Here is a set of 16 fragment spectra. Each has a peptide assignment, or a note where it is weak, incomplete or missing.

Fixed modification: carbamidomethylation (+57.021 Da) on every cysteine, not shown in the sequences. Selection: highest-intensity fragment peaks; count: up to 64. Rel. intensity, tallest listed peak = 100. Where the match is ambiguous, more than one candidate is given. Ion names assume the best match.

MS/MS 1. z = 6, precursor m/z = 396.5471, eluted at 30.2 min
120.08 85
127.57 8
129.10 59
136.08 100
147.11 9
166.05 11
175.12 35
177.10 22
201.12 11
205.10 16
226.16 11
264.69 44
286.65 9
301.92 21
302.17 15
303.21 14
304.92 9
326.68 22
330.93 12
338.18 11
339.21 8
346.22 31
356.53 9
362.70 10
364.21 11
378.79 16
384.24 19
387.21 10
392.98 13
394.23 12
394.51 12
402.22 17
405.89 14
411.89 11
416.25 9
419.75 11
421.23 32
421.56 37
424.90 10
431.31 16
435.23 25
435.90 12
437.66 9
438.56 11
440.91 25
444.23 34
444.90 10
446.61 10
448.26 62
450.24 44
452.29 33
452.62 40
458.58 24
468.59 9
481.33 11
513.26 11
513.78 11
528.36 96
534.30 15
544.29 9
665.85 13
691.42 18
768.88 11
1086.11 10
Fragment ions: 175.12 -> y1 +R, 303.21 -> y2 +K, 431.31 -> y3 +K, 528.36 -> y4 +P, 264.69 -> y4++, 691.42 -> y5 +Y, 346.22 -> y5++, 419.75 -> y6++ +F, 448.26 -> y7++ +G, 513.78 -> y8++ +M, 534.30 -> b9++, 356.53 -> b9+++, 402.22 -> b10+++ +H, 421.23 -> b11+++ +G, 450.24 -> b12+++ +S, 768.88 -> b14++ +MG, 665.85 -> b12-H2O++, 177.10 -> int(GF-CO), 205.10 -> int(GF), 226.16 -> int(PK), 120.08 -> imm(F), 136.08 -> imm(Y), 421.56 -> b11+++ iso1
Peptide: SHRKFSAPRHGSMGFYPKKR
Posterior probability: 99%
Alternative assignments: none
Calculated mass: 2373.2389 Da
From protein: 60S ribosomal protein L3 (LOC113506956, A0A7E5WYP5)

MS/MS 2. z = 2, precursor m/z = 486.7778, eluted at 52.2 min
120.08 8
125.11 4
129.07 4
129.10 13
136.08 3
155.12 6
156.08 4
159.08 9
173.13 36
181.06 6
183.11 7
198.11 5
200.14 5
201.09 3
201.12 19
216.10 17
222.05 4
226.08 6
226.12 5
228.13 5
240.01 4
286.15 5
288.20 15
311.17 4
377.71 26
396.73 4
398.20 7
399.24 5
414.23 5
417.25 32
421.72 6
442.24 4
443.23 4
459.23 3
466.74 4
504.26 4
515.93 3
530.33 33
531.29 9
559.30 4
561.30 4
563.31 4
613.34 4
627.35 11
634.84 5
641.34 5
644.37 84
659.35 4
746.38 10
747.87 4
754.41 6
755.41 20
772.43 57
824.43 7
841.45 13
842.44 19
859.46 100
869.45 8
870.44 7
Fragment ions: 288.20 -> y2 +RL, 417.25 -> y3 +E, 530.33 -> y4 +L, 644.37 -> y5 +N, 772.43 -> y6 +Q, 859.46 -> y7 +S, 201.12 -> b2 +LS, 443.23 -> b4 +QN, 841.45 -> b7 +LER, 399.24 -> y3-H2O, 627.35 -> y5-NH3, 754.41 -> y6-H2O, 755.41 -> y6-NH3, 377.71 -> y6-H2O++, 842.44 -> y7-NH3, 421.72 -> y7-NH3++, 183.11 -> b2-H2O, 311.17 -> b3-H2O, 824.43 -> b7-NH3, 173.13 -> a2, 200.14 -> int(NL-CO), 216.10 -> int(SQ), 228.13 -> int(NL), 286.15 -> int(ER)
Peptide: LSQNLERL
Posterior probability: 99%
Alternative assignments: none
Calculated mass: 971.5400 Da
From protein: MAPK regulated corepressor interacting protein 2 (LOC113501173, A0A7E5WBK0)

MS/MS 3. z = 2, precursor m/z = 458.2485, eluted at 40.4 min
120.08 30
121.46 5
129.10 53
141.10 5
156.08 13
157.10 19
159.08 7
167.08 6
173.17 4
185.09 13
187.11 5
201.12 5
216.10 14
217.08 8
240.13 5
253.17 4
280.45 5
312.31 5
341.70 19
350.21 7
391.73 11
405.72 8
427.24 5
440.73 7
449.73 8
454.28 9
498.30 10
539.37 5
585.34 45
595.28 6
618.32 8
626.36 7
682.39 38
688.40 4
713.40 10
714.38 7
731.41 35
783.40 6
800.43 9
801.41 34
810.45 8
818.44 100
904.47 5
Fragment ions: 618.32 -> y5, 731.41 -> y6 +L, 818.44 -> y7 +S, 185.09 -> b2 +PS, 454.28 -> b4 +LR, 682.39 -> b6 +ID, 341.70 -> b6++, 810.45 -> b7 +Q, 405.72 -> b7++, 216.10 -> y2-H2O, 217.08 -> y2-NH3, 713.40 -> y6-H2O, 714.38 -> y6-NH3, 800.43 -> y7-H2O, 801.41 -> y7-NH3, 167.08 -> b2-H2O, 157.10 -> a2, 449.73 -> prec-NH3++, 201.12 -> int(SL), 498.30 -> int(LRID)
Peptide: PSLRIDQS
Posterior probability: 99%
Alternative assignments: none
Calculated mass: 914.4821 Da
From protein: Rab5 GDP/GTP exchange factor isoform X1 (LOC113504389, A0A7E5WP38)

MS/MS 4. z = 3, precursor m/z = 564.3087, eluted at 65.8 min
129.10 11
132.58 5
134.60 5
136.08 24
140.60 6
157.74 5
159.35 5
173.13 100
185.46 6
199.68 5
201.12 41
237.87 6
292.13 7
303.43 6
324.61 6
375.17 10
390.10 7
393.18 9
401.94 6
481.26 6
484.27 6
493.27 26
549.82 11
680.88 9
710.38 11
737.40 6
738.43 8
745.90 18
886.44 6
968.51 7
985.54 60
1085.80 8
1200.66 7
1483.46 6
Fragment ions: 985.54 -> y8, 493.27 -> y8++, 549.82 -> y9++ +L, 710.38 -> y12++ +GYT, 745.90 -> y13++ +A, 201.12 -> b2 +SL, 1200.66 -> b11, 968.51 -> y8-NH3, 484.27 -> y8-H2O++, 173.13 -> a2, 292.13 -> int(AGY), 393.18 -> int(AGYT), 738.43 -> int(PLQRKD), 136.08 -> imm(Y)
Peptide: SLAGYTLPLQRKDTQ
Posterior probability: 90%
Alternative assignments: none
Calculated mass: 1689.9050 Da
From protein: Ataxin-2-like protein (LOC113495904, A0A7E5VQT9)

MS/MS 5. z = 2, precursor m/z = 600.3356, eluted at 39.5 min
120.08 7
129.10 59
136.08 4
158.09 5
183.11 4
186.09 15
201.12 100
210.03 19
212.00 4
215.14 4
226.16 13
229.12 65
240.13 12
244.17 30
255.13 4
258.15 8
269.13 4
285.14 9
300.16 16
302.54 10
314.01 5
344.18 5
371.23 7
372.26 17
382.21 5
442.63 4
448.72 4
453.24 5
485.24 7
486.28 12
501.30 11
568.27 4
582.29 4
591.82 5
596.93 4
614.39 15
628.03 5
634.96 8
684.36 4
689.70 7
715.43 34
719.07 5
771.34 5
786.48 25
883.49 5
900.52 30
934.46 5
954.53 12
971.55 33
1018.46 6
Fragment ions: 244.17 -> y2 +PK, 372.26 -> y3 +K, 501.30 -> y4 +E, 614.39 -> y5 +I, 715.43 -> y6 +T, 786.48 -> y7 +A, 900.52 -> y8 +N, 971.55 -> y9 +A, 486.28 -> y9++, 229.12 -> b2 +DL, 300.16 -> b3 +A, 485.24 -> b5 +NA, 129.10 -> y1-H2O, 226.16 -> y2-H2O, 883.49 -> y8-NH3, 954.53 -> y9-NH3, 568.27 -> b6-H2O, 201.12 -> a2, 591.82 -> prec-NH3++, 158.09 -> int(AN-CO), 186.09 -> int(AN), 215.14 -> int(TI), 240.13 -> int(EK-H2O), 258.15 -> int(EK), 344.18 -> int(TIE), 371.23 -> int(IEK)
Peptide: DLANATIEKPK
Posterior probability: 99%
Alternative assignments: none
Calculated mass: 1198.6558 Da
From protein: Glucose-induced degradation protein 8 homolog isoform X1 (LOC113502272, A0A7E5WFU8)

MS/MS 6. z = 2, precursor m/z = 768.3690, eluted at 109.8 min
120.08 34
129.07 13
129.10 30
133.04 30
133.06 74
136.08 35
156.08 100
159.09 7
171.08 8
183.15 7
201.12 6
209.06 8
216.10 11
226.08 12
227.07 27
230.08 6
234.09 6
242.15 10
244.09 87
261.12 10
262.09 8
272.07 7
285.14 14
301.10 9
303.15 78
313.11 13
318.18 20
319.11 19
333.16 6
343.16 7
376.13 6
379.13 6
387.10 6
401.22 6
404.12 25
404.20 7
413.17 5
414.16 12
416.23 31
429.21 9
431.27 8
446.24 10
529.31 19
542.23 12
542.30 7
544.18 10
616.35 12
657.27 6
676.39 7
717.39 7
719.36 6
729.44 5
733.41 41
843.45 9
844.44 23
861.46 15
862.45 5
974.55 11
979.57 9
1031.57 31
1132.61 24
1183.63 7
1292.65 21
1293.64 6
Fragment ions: 156.08 -> y1 +H, 303.15 -> y2 +F, 416.23 -> y3 +I, 529.31 -> y4 +L, 676.39 -> y5 +F, 733.41 -> y6 +G, 861.46 -> y7 +Q, 974.55 -> y8 +L, 1031.57 -> y9 +G, 1132.61 -> y10 +T, 1292.65 -> y11 +C, 244.09 -> b2 +DQ, 404.12 -> b3 +C, 285.14 -> y2-H2O, 844.44 -> y7-NH3, 226.08 -> b2-H2O, 227.07 -> b2-NH3, 387.10 -> b3-NH3, 544.18 -> b5-H2O, 657.27 -> b6-H2O, 216.10 -> a2, 376.13 -> a3, 234.09 -> int(CT-CO), 242.15 -> int(LQ), 262.09 -> int(CT), 301.10 -> int(CTG-H2O), 318.18 -> int(GFL), 319.11 -> int(CTG), 333.16 -> int(QGF), 431.27 -> int(GFLI), 446.24 -> int(LQGF), 120.08 -> imm(F), 133.04 -> imm(C(cam))
Peptide: DQCTGLQGFLIFH
Posterior probability: 99%
Alternative assignments: none
Calculated mass: 1534.7238 Da

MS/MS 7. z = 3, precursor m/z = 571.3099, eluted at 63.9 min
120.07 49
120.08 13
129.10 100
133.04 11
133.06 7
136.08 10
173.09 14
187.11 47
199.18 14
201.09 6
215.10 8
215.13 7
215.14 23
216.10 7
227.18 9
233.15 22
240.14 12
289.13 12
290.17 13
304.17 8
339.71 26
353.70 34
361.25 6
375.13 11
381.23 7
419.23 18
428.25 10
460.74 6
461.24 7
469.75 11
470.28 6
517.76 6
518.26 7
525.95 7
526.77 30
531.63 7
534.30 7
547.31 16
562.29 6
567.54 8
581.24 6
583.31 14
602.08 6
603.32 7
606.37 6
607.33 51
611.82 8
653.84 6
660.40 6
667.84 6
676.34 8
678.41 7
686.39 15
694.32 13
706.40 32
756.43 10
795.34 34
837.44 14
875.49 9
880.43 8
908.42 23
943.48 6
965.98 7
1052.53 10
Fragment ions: 120.07 -> y1 +T, 233.15 -> y2 +L, 361.25 -> y3 +K, 547.31 -> y5 +GE, 660.40 -> y6 +L, 875.49 -> y8 +TN, 756.43 -> y13++, 201.09 -> b2 +AE, 470.28 -> b4 +LR, 607.33 -> b5 +H, 304.17 -> b5++, 706.40 -> b6 +V, 353.70 -> b6++, 837.44 -> b7 +M, 419.23 -> b7++, 469.75 -> b8++ +T, 1052.53 -> b9 +N, 526.77 -> b9++, 583.31 -> b10++ +L, 611.82 -> b11++ +G, 676.34 -> b12++ +E, 215.14 -> y2-H2O, 460.74 -> b8-H2O++, 517.76 -> b9-H2O++, 603.32 -> b11-NH3++, 667.84 -> b12-NH3++, 173.09 -> a2, 678.41 -> a6, 216.10 -> int(TN), 428.25 -> int(LGEK), 518.26 -> b9-H2O++ iso1
Peptide: AELRHVMTNLGEKLT
Posterior probability: 99%
Alternative assignments: none
Calculated mass: 1710.9087 Da
From protein: Calmodulin isoform X1 (LOC113505800, A0A7E5WVW2)

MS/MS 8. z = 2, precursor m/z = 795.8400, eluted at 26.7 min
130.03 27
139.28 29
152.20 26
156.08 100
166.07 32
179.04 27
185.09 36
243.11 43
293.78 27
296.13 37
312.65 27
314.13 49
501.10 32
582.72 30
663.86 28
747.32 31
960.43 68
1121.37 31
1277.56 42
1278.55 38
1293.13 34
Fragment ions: 156.08 -> y1 +H, 243.11 -> y2 +S, 960.43 -> y8, 1277.56 -> y11 +STE, 747.32 -> y13++ +SE, 185.09 -> b2 +PS, 314.13 -> b3 +E, 296.13 -> b3-H2O
Peptide: PSESTETEEKTESH
Posterior probability: 90%
Alternative assignments: none
Calculated mass: 1589.6693 Da
From protein: Venom dipeptidyl peptidase 4 (LOC113501552, A0A7E5WD01)

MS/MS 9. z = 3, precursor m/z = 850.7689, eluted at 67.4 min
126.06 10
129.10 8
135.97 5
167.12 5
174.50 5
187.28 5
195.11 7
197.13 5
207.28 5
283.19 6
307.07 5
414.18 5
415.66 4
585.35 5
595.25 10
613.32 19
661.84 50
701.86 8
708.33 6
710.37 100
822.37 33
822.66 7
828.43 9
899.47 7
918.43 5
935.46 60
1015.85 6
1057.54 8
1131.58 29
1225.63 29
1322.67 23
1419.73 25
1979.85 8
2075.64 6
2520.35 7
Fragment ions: 585.35 -> y5, 828.43 -> y7 +NE, 899.47 -> y8 +A, 1057.54 -> y10 +SA, 1225.63 -> y12 +PA, 613.32 -> y12++, 1322.67 -> y13 +P, 661.84 -> y13++, 1419.73 -> y14 +P, 710.37 -> y14++, 595.25 -> b5, 708.33 -> b6 +L, 822.37 -> b7 +N, 935.46 -> b8 +I, 1131.58 -> b10 +PV, 701.86 -> y14-NH3++, 918.43 -> b8-NH3, 167.12 -> int(PP-CO), 195.11 -> int(PP), 197.13 -> int(PV)
Peptide: DVHQDLNIPVPPPASAANEPNAKR
Posterior probability: 90%
Alternative assignments: none
Calculated mass: 2549.2986 Da
From protein: Proteasome activator complex subunit 3 isoform X1 (LOC113498463, A0A7E5W0X8)

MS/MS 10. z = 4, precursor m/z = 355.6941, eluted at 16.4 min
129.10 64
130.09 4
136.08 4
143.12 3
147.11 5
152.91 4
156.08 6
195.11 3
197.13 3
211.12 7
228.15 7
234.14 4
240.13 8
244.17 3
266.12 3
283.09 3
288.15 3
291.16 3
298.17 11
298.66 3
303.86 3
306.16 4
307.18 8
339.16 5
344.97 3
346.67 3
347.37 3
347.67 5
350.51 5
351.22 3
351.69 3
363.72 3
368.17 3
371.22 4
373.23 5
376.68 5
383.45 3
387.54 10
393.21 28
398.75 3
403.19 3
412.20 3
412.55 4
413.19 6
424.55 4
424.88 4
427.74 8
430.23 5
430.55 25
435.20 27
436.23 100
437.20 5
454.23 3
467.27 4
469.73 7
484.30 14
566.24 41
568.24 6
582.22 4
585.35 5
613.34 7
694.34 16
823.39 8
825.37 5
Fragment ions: 435.20 -> y3 +MRE, 566.24 -> y4 +M, 694.34 -> y5 +K, 347.67 -> y5++, 823.39 -> y6 +E, 412.20 -> y6++, 412.55 -> y9+++ +RQK, 436.23 -> y10+++ +A, 363.72 -> b6++, 339.16 -> y5-NH3++, 403.19 -> y6-H2O++, 484.30 -> int(ARQK)
Peptide: LARQKEKMMRE
Posterior probability: 99%
Alternative assignments: none
Calculated mass: 1418.7486 Da
From protein: Large ribosomal subunit protein uL22 (LOC113503318, A0A7E5WJV7)

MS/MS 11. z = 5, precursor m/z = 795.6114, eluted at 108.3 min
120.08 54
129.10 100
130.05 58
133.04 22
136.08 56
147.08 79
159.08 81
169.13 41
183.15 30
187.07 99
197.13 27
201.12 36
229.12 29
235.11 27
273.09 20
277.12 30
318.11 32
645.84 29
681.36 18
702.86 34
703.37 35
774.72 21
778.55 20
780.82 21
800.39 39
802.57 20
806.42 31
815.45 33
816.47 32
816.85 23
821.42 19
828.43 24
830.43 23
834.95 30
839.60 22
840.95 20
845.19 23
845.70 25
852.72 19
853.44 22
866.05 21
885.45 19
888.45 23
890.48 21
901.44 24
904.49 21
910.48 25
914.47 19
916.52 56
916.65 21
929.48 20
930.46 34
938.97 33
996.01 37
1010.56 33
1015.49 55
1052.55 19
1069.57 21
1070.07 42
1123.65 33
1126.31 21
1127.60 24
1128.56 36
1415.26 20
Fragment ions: 147.08 -> y1 +Q, 800.39 -> y8, 901.44 -> y9 +T, 1015.49 -> y10 +N, 1128.56 -> y11 +L, 1069.57 -> y19++, 187.07 -> b2 +DA, 318.11 -> b3 +M, 130.05 -> y1-NH3, 159.08 -> a2, 120.08 -> imm(F), 136.08 -> imm(Y), 1070.07 -> y19++ iso1
Peptide: DAMPVTFKEITPNYNLPEKWKEVILNTGGTHSTLQ at M+2
Posterior probability: 55%
Alternative assignments: none

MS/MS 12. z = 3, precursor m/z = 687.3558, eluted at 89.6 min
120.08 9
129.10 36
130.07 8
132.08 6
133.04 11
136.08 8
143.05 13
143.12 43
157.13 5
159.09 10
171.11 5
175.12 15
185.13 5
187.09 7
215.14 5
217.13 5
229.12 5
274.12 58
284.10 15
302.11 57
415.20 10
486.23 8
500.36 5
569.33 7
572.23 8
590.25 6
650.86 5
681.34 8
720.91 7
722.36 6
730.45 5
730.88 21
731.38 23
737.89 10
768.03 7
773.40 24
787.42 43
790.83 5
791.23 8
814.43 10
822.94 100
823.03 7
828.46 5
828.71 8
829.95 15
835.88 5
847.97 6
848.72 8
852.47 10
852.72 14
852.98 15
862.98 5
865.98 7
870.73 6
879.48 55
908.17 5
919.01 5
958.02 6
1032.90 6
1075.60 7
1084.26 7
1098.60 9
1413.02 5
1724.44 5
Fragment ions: 500.36 -> y4, 569.33 -> y9++, 650.86 -> y10++ +Y, 730.88 -> y11++ +C, 787.42 -> y12++ +I, 822.94 -> y13++ +A, 879.48 -> y14++ +I, 302.11 -> b2 +DW, 415.20 -> b3 +I, 486.23 -> b4 +A, 722.36 -> y11-NH3++, 284.10 -> b2-H2O, 274.12 -> a2, 157.13 -> int(IA-CO), 185.13 -> int(IA), 133.04 -> imm(C(cam)), 136.08 -> imm(Y), 159.09 -> imm(W), 731.38 -> y11++ iso1
Peptide: DWIAICYNRHTEILRV at M+1
Posterior probability: 99%
Alternative assignments: none
Calculated mass: 2058.0469 Da
From protein: DDB1- and CUL4-associated factor 7 (LOC113497522, A0A7E5VX35)

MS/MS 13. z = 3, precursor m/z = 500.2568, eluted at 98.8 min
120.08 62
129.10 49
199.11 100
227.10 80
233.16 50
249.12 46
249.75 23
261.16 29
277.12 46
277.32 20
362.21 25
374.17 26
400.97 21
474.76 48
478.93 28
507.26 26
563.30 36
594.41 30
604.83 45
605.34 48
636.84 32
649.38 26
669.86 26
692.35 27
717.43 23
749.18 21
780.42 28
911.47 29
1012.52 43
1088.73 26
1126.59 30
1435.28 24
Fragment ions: 649.38 -> y5, 780.42 -> y6 +M, 911.47 -> y7 +M, 1012.52 -> y8 +T, 563.30 -> y9++ +L, 636.84 -> y10++ +F, 227.10 -> b2 +PE, 374.17 -> b3 +F, 129.10 -> y1-H2O, 277.12 -> y2-NH3, 604.83 -> y10-CH4SO++, 692.35 -> y11-H2O++, 199.11 -> a2, 478.93 -> prec-CH4SO+++, 233.16 -> int(FL-CO), 261.16 -> int(FL), 362.21 -> int(FLT), 120.08 -> imm(F), 605.34 -> y10-CH4SO++ iso1
Peptide: PEFLTMMARKM[Oxidation]K
Posterior probability: 90%
Alternative assignments: PEFLTMM[Oxidation]ARKMK, probability 10%
Calculated mass: 1497.7506 Da
From protein: Calmodulin isoform X1 (LOC113505800, A0A7E5WVW2)

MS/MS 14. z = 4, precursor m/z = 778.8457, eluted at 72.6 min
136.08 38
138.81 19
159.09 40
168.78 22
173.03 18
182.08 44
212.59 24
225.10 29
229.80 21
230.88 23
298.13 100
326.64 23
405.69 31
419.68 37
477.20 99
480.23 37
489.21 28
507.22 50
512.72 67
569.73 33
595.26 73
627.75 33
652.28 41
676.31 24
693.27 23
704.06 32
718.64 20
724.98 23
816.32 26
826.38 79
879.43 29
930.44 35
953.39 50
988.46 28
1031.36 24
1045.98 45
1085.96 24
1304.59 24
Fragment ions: 182.08 -> y1 +Y, 507.22 -> y4 +HST, 826.38 -> y7 +YGV, 930.44 -> y15++, 480.23 -> b4, 595.26 -> b5 +N[Deamidated], 298.13 -> b5++, 652.28 -> b6 +G, 326.64 -> b6++, 419.68 -> b7++ +W, 953.39 -> b8 +D, 477.20 -> b8++, 512.72 -> b9++ +A, 569.73 -> b10++ +N, 489.21 -> y4-H2O, 1085.96 -> b18-NH3++, 225.10 -> a2, 136.08 -> imm(Y), 159.09 -> imm(W)
Peptide: DHRAN[Deamidated]GWDANDMFRKNEEVYGVHSTY
Posterior probability: 85%
Alternative assignments: none
Calculated mass: 3111.3529 Da
From protein: Ataxin-2-like protein (LOC113495904, A0A7E5VQT9)

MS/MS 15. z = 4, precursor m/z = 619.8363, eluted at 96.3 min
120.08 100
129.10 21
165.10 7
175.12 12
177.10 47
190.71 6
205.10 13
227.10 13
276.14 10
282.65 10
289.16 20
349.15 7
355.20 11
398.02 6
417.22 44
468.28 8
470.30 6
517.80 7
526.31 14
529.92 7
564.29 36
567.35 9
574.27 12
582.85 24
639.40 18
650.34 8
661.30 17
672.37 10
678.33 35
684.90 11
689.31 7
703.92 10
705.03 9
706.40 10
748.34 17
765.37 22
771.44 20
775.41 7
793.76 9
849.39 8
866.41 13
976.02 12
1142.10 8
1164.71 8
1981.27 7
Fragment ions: 175.12 -> y1 +R, 289.16 -> y2 +N, 417.22 -> y3 +Q, 564.29 -> y4 +F, 282.65 -> y4++, 678.33 -> y5 +N, 765.37 -> y6 +S, 866.41 -> y7 +T, 205.10 -> b2 +GF, 672.37 -> b6, 771.44 -> b7 +V, 684.90 -> b12++, 661.30 -> y5-NH3, 748.34 -> y6-NH3, 849.39 -> y7-NH3, 177.10 -> a2, 227.10 -> int(PE), 276.14 -> int(FQ), 349.15 -> int(SNF), 355.20 -> int(PEK), 468.28 -> int(PEKI), 470.30 -> int(EKIV), 567.35 -> int(PEKIV), 120.08 -> imm(F)
Peptide: GFPEKIVKLNELLETSNFQNR
Posterior probability: 99%
Alternative assignments: none
Calculated mass: 2475.3122 Da
From protein: Proteasome activator complex subunit 3 isoform X1 (LOC113498463, A0A7E5W0X8)

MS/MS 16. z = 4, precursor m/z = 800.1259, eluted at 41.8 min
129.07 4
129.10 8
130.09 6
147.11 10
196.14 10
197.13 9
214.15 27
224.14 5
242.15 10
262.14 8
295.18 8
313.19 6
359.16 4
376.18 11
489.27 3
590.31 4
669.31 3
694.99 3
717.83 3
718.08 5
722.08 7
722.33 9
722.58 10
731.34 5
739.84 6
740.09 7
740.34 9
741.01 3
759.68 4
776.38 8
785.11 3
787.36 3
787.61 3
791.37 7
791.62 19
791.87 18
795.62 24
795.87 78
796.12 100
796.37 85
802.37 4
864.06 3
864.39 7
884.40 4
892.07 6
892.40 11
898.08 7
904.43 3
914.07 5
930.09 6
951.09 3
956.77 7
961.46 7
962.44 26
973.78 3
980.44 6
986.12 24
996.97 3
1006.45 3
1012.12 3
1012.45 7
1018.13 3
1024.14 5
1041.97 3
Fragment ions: 147.11 -> y1 +K, 262.14 -> y2 +D, 376.18 -> y3 +N, 489.27 -> y4 +I, 590.31 -> y5 +T, 776.38 -> y7 +GE, 904.43 -> y8 +Q, 961.46 -> y9 +G, 884.40 -> y22+++, 930.09 -> y23+++ +H, 962.44 -> y24+++ +P, 722.08 -> y24++++, 986.12 -> y25+++ +A, 739.84 -> y25++++, 242.15 -> b2 +QI, 313.19 -> b3 +A, 129.10 -> y1-H2O, 130.09 -> y1-NH3, 359.16 -> y3-NH3, 224.14 -> b2-H2O, 295.18 -> b3-H2O, 1041.97 -> b17-NH3++, 214.15 -> a2, 795.62 -> prec-H2O++++, 795.87 -> prec-NH3++++, 722.33 -> y24++++ iso1, 722.58 -> y24++++ iso2, 740.09 -> y25++++ iso1, 740.34 -> y25++++ iso2, 796.12 -> prec-NH3++++ iso1, 796.37 -> prec-NH3++++ iso2
Peptide: QIAPHMTRQFQSRCPTCHGQGETINDK
Posterior probability: 90%
Alternative assignments: none
Calculated mass: 3196.4713 Da
From protein: DnaJ homolog subfamily A member 2-like (LOC113501015, A0A7E5WAV9)

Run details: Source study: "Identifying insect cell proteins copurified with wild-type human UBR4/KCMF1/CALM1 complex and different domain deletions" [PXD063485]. The sample was obtained from Trichoplusia ni. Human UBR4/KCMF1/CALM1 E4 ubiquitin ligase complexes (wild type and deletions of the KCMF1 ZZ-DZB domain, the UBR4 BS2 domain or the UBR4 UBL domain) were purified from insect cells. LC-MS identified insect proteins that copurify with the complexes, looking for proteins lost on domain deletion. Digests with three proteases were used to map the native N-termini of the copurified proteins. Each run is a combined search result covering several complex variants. Proteins were subjected to digestion with Asp-N. The instrument was Orbitrap Exploris 480, and the fragmentation method was HCD.